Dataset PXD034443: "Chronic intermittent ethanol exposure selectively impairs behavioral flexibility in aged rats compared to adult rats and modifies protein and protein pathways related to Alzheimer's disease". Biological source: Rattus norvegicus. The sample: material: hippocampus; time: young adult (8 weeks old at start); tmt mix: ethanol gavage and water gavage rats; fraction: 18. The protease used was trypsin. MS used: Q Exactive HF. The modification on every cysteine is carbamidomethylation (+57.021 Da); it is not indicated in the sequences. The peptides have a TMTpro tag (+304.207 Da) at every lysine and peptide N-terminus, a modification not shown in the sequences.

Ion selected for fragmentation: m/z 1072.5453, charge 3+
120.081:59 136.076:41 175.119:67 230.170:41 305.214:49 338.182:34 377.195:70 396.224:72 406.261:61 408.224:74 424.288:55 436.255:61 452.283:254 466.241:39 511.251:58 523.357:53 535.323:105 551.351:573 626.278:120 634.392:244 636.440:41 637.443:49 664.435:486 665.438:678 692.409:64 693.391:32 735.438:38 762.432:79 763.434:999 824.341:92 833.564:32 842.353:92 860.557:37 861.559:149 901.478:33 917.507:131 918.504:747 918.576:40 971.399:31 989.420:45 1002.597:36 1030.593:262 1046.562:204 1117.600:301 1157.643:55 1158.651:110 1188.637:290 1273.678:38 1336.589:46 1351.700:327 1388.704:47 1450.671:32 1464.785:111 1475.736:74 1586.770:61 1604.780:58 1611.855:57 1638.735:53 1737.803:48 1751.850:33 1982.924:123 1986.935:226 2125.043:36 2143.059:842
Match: MVVEPGLQDDSEFLYAAQPELLQYR, confident, 99%
Calculated mass: 3214.6181 Da | Precursor mass error: -1.3 ppm | Share of listed intensity explained: 52% | Cleavages seen: 21 of 24 | Precursor neutral mass: 3214.614 Da
Peak assignments: [(175.12, "y1 +R"), (338.18, "y2 +Y"), (466.24, "y3 +Q"), (692.41, "y5 +LL"), (918.50, "y7 +PE"), (1046.56, "y8 +Q"), (1117.60, "y9 +A"), (1188.64, "y10 +A"), (1351.70, "y11 +Y"), (1464.79, "y12 +L"), (1611.86, "y13 +F"), (436.26, "b1 +M"), (535.32, "b2 +V"), (634.39, "b3 +V"), (763.43, "b4 +E"), (917.51, "b6 +PG"), (1030.59, "b7 +L"), (1158.65, "b8 +Q"), (1273.68, "b9 +D"), (1388.70, "b10 +D"), (1475.74, "b11 +S"), (1604.78, "b12 +E"), (1751.85, "b13 +F"), (901.48, "y7-NH3"), (1586.77, "b12-H2O"), (735.44, "a4"), (1002.60, "a7"), (396.22, "internal PGLQ"), (511.25, "internal PGLQD"), (626.28, "internal PGLQDD"), (120.08, "F immonium"), (136.08, "Y immonium"), (305.21, "intact tag")]